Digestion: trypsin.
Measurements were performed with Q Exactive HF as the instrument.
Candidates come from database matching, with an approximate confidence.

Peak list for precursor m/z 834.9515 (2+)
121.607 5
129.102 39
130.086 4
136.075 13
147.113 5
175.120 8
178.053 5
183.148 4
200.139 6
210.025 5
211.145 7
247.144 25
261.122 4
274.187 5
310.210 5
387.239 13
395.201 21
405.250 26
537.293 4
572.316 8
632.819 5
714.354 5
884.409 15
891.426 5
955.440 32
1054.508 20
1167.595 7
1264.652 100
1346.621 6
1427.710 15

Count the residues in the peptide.
15 residues in total.

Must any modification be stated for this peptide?
No.

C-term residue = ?
Residue: arginine (R).

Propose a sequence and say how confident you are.
KLYPIVASVTSDGYR - 0.99

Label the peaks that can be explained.
1264.65 [y12]; 955.44 [y9]; 405.25 [b3]; 395.20 [y3]; 1054.51 [y10]; 1427.71 [y13]; 884.41 [y8]; 387.24 [b3-H2O]; 136.08 [Y immonium]; 175.12 [y1]; 1167.60 [y11]; 211.15 [internal-PI]; 714.35 [y13^2]; 632.82 [y12^2]; 310.21 [internal-PIV]; 261.12 [internal-YP]; 183.15 [internal-PI-CO]

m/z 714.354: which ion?
For m/z 714.354, the assignment is y13^2: the last 13 residues (YPIVASVTSDGYR), charge 2+.

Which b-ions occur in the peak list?
b3.

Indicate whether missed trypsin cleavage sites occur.
1; cleavage was missed after K1.

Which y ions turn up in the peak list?
y1, y3, y8, y9, y10, y11, y12 and y13.